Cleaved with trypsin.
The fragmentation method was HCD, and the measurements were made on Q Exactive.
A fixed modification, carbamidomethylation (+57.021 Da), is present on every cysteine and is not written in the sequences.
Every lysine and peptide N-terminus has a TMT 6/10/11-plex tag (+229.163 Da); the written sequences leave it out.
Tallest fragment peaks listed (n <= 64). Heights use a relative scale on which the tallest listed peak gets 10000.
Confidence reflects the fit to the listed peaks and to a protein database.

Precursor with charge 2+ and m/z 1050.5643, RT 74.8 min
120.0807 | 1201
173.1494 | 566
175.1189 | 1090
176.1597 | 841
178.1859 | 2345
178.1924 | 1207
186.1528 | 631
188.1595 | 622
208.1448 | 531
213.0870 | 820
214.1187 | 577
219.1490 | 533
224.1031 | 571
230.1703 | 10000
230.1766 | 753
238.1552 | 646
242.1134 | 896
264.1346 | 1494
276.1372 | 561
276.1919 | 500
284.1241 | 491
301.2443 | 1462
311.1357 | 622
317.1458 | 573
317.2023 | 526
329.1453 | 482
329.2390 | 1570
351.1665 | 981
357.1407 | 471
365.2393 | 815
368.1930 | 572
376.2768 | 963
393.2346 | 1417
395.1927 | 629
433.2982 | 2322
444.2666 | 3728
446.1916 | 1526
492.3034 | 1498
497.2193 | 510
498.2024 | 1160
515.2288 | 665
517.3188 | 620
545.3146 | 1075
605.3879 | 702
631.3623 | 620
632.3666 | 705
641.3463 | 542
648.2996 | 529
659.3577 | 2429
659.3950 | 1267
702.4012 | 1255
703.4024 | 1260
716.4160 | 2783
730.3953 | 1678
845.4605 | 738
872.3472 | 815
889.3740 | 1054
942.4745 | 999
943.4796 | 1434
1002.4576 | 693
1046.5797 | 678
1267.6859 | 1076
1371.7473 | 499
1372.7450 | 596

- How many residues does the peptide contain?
  Peptide length = 16 residues.

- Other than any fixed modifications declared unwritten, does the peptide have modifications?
  No modification to report.

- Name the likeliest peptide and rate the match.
  VDTNAPDLSLEGPEGK, 0.99

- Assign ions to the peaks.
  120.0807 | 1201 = none
173.1494 | 566 = none
175.1189 | 1090 = none
176.1597 | 841 = none
178.1859 | 2345 = none
178.1924 | 1207 = none
186.1528 | 631 = none
188.1595 | 622 = none
208.1448 | 531 = none
213.0870 | 820 = none
214.1187 | 577 = none
219.1490 | 533 = none
224.1031 | 571 = none
230.1703 | 10000 = tag ion
230.1766 | 753 = none
238.1552 | 646 = none
242.1134 | 896 = none
264.1346 | 1494 = none
276.1372 | 561 = none
276.1919 | 500 = none
284.1241 | 491 = int(APD)
301.2443 | 1462 = a1
311.1357 | 622 = none
317.1458 | 573 = none
317.2023 | 526 = none
329.1453 | 482 = none
329.2390 | 1570 = b1
351.1665 | 981 = none
357.1407 | 471 = none
365.2393 | 815 = none
368.1930 | 572 = none
376.2768 | 963 = y1
393.2346 | 1417 = none
395.1927 | 629 = none
433.2982 | 2322 = y2
444.2666 | 3728 = b2
446.1916 | 1526 = none
492.3034 | 1498 = none
497.2193 | 510 = none
498.2024 | 1160 = none
515.2288 | 665 = none
517.3188 | 620 = a3
545.3146 | 1075 = b3
605.3879 | 702 = none
631.3623 | 620 = a4
632.3666 | 705 = none
641.3463 | 542 = b4-H2O
648.2996 | 529 = none
659.3577 | 2429 = b4
659.3950 | 1267 = y4
702.4012 | 1255 = a5
703.4024 | 1260 = none
716.4160 | 2783 = y5
730.3953 | 1678 = b5
845.4605 | 738 = y6
872.3472 | 815 = none
889.3740 | 1054 = none
942.4745 | 999 = b7
943.4796 | 1434 = none
1002.4576 | 693 = none
1046.5797 | 678 = none
1267.6859 | 1076 = none
1371.7473 | 499 = none
1372.7450 | 596 = none

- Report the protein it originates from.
  Neuroblast differentiation-associated protein AHNAK (AHNAK, Q09666), residues 1034 to 1049.